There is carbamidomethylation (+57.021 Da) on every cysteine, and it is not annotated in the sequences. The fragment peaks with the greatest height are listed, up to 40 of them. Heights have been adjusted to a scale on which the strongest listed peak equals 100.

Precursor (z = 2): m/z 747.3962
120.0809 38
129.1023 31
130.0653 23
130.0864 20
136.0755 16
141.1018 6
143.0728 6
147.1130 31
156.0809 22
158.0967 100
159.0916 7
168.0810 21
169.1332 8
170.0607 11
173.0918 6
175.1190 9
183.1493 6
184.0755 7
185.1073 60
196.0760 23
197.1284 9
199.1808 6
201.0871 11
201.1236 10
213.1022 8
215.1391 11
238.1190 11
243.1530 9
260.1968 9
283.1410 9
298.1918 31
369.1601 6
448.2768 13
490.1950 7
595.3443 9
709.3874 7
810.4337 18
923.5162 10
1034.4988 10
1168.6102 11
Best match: [Delta:H(2)C(2)]-WLGGMLTNFSTIK 90%
Error: +2.0 ppm
Matched intensity: 48%
Bonds covered: 9 of 12
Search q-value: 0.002
Protein: Small ribosomal subunit protein uS2 (rpsB, Q73K75)
Position in protein: 96-108
Protein's organism: Treponema denticola
Precursor neutral mass: 1492.778 Da
Order not shown by the fragments: G3-M5, S10-T11
Annotation: y1 147.1130 | y2 260.1968 | y4 448.2768 | y5 595.3443 | y6 709.3874 | y7 810.4337 | y8 923.5162 | y11 1168.6102 | b1 213.1022 | y1-H2O 129.1023 | y1-NH3 130.0864 | a1 185.1073 | a2 298.1918 | internal LT-H2O 197.1284 | internal LT 215.1391 | imm(F) 120.0809 | imm(W) 159.0916

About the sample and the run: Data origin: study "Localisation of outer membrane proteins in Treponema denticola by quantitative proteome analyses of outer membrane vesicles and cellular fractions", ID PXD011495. organism=Treponema denticola ATCC 35405. Sample conditions: strain: ATCC 35405. Enzyme: trypsin. What were the spectra measured on? Q Exactive.